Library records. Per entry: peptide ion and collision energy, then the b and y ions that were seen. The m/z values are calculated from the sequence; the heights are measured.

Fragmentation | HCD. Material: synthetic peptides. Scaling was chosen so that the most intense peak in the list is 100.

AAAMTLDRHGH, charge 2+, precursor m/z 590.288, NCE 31
{143.081, 44} = b2;
{156.077, 94} = y1;
{213.098, 36} = y2;
{214.119, 79} = b3;
{350.157, 8} = y3;
{418.212, 21} = y7(2+);
{483.732, 30} = y8(2+);
{506.258, 20} = y4;
{519.251, 89} = y9(2+);
{554.769, 28} = y10(2+);
{621.285, 35} = y5;
{734.369, 52} = y6;
{830.419, 15} = b8;
{835.417, 100} = y7;
{966.457, 37} = y8;
{967.478, 41} = b9;
{1024.499, 25} = b10;
{1037.495, 21} = y9

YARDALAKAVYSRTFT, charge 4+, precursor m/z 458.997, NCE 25
{120.066, 52} = y1;
{235.108, 2} = b2;
{253.622, 5} = b4(2+);
{267.134, 3} = y2;
{289.140, 6} = b5(2+);
{345.682, 2} = b6(2+);
{353.870, 3} = b10(3+);
{387.693, 4} = y6(2+);
{437.235, 3} = b12(3+);
{443.250, 4} = y12(3+);
{445.248, 8} = b8(2+);
{480.767, 19} = b9(2+);
{489.269, 20} = b13(3+);
{506.236, 3} = b4;
{522.951, 49} = b14(3+);
{524.283, 11} = y4;
{530.301, 46} = b10(2+);
{533.626, 15} = y14(3+);
{536.793, 4} = y9(2+);
{557.306, 74} = y15(3+);
{571.974, 96} = b15(3+);
{572.311, 100} = y10(2+);
{611.315, 42} = y5;
{611.833, 4} = b11(2+);
{628.854, 8} = y11(2+);
{690.357, 9} = b6;
{761.394, 17} = b7;
{774.378, 18} = y6;
{783.923, 5} = b14(2+);
{873.446, 5} = y7;
{889.489, 3} = b8;
{944.484, 6} = y8

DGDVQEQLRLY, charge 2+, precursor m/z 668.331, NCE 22
{173.056, 3} = b2;
{182.081, 22} = y1;
{288.083, 72} = b3;
{295.165, 62} = y2;
{387.151, 48} = b4;
{451.266, 71} = y3;
{475.259, 13} = y7(2+);
{515.210, 26} = b5;
{521.252, 100} = b9(2+);
{524.793, 19} = y8(2+);
{564.350, 37} = y4;
{577.794, 63} = b10(2+);
{582.306, 4} = y9(2+);
{610.817, 2} = y10(2+);
{644.252, 19} = b6;
{692.409, 38} = y5;
{772.311, 16} = b7;
{821.452, 68} = y6;
{885.395, 29} = b8;
{949.510, 91} = y7;
{1041.496, 54} = b9;
{1048.579, 10} = y8;
{1154.580, 13} = b10;
{1163.605, 2} = y9

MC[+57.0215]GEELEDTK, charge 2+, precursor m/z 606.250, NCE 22
{147.113, 3} = y1;
{248.160, 18} = y2;
{292.078, 58} = b2;
{349.100, 5} = b3;
{363.187, 8} = y3;
{478.142, 8} = b4;
{492.230, 8} = y4;
{540.729, 51} = y9(2+);
{605.314, 10} = y5;
{607.185, 4} = b5;
{720.269, 3} = b6;
{734.357, 13} = y6;
{849.312, 3} = b7;
{863.399, 6} = y7;
{920.421, 100} = y8;
{964.339, 9} = b8;
{1065.386, 1} = b9;
{1080.451, 27} = y9

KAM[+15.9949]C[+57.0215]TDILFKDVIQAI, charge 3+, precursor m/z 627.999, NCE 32
{132.102, 100} = y1;
{203.139, 88} = y2;
{331.198, 9} = y3;
{347.175, 7} = b3;
{362.144, 4} = b6(2+);
{418.686, 2} = b7(2+);
{475.228, 5} = b8(2+);
{507.205, 2} = b4;
{608.253, 4} = b5;
{612.809, 3} = b10(2+);
{670.323, 66} = b11(2+);
{719.857, 71} = b12(2+);
{723.280, 35} = b6;
{776.399, 39} = b13(2+);
{836.364, 41} = b7;
{840.428, 17} = b14(2+);
{875.947, 6} = b15(2+);
{933.540, 4} = y8;
{949.448, 41} = b8;
{1096.517, 39} = b9;
{1224.612, 3} = b10

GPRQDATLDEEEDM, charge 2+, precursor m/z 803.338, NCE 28
{150.058, 36} = y1;
{265.085, 67} = y2;
{311.183, 6} = b3;
{394.128, 17} = y3;
{420.222, 6} = b8(2+);
{439.241, 6} = b4;
{477.736, 28} = b9(2+);
{523.170, 8} = y4;
{542.257, 31} = b10(2+);
{554.268, 28} = b5;
{606.778, 42} = b11(2+);
{625.305, 36} = b6;
{652.213, 3} = y5;
{671.299, 25} = b12(2+);
{726.353, 47} = b7;
{728.813, 56} = b13(2+);
{767.240, 6} = y6;
{839.437, 100} = b8;
{880.324, 6} = y7;
{954.464, 72} = b9;
{1083.506, 72} = b10;
{1212.549, 56} = b11;
{1341.592, 33} = b12;
{1456.619, 8} = b13

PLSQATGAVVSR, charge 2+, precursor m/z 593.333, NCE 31
{175.119, 5} = y1;
{211.144, 34} = b2;
{262.151, 6} = y2;
{298.176, 16} = b3;
{361.219, 5} = y3;
{426.235, 7} = b4;
{460.288, 5} = y4;
{497.272, 7} = b5;
{531.325, 5} = y5;
{588.346, 27} = y6;
{598.320, 2} = b6;
{689.394, 44} = y7;
{760.431, 46} = y8;
{825.446, 2} = b9;
{888.490, 21} = y9;
{975.522, 100} = y10;
{1088.606, 17} = y11

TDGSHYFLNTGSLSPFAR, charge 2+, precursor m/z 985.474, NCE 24
{490.277, 33} = y4;
{498.194, 50} = b5;
{577.309, 33} = y5;
{661.258, 67} = b6;
{805.410, 33} = y14(2+);
{808.326, 33} = b7;
{834.447, 33} = y8;
{877.436, 83} = y16(2+);
{921.410, 50} = b8;
{935.495, 17} = y9;
{1049.537, 67} = y10;
{1162.621, 50} = y11;
{1309.690, 100} = y12;
{1472.753, 67} = y13

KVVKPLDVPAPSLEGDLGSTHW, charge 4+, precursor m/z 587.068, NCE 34
{205.097, 20} = y1;
{228.171, 6} = b2;
{327.239, 7} = b3;
{342.156, 39} = y2;
{350.674, 4} = y6(2+);
{382.241, 1} = b11(3+);
{411.252, 2} = b12(3+);
{440.287, 6} = b8(2+);
{443.204, 8} = y3;
{455.334, 6} = b4;
{488.813, 9} = b9(2+);
{524.332, 36} = b10(2+);
{530.236, 9} = y4;
{572.858, 4} = b11(2+);
{587.257, 100} = y5;
{616.374, 19} = b12(2+);
{649.804, 1} = y12(2+);
{665.471, 1} = b6;
{672.916, 6} = b13(2+);
{700.341, 12} = y6;
{737.437, 2} = b14(2+);
{780.498, 4} = b7;
{815.368, 5} = y7;
{823.462, 6} = b16(2+);
{872.390, 17} = y8;
{879.566, 20} = b8;
{976.619, 1} = b9;
{1001.432, 5} = y9;
{1047.656, 15} = b10